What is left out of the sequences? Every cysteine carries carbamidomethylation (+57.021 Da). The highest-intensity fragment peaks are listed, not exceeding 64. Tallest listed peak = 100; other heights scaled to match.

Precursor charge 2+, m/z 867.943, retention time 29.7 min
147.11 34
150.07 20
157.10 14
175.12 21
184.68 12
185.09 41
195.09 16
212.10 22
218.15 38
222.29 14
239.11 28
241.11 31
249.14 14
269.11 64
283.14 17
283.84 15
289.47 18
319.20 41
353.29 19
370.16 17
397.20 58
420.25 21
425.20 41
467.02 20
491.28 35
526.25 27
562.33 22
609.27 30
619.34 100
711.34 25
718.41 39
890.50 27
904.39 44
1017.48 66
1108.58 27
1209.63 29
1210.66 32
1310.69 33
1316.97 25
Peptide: GVMHTTGGYLVGAATTAK
ID confidence: firm, 99%
Modified residues: none
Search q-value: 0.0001
Source protein: Acetyl-coenzyme A synthetase (MMYC01_200730, A0A175WGR3)
Location: 279-296
Species: Madurella mycetomatis
Observed mass: 1733.871 Da
Peak labels: {"y1": 147.11, "b2": 157.10, "y2": 218.15, "HT internal": 239.11, "MH-28 internal": 241.11, "MH internal": 269.11, "y3": 319.20, "a4": 397.20, "y4": 420.25, "b4": 425.20, "y5": 491.28, "b5": 526.25, "y6": 562.33, "b6-18": 609.27, "y7": 619.34, "y8": 718.41, "b9": 904.39, "b10": 1017.48, "y12": 1108.58, "y13": 1209.63, "y14": 1310.69}

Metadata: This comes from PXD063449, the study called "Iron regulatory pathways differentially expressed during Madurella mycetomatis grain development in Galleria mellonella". The sample under study is from Madurella mycetomatis. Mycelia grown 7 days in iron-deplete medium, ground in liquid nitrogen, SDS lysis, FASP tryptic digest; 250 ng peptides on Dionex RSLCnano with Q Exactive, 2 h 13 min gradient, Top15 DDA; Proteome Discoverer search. Sample details: strain: MM55; material: mycelia; treatment: iron limitation; time: 7 days; medium: iron-deplete yeast nitrogen base with glucose and glutamine, pH 6.5; extract: SDS lysate, FASP tryptic digest. Enzyme used for proteolysis: trypsin. The mass spectrometer used was Q Exactive, with HCD as the fragmentation method.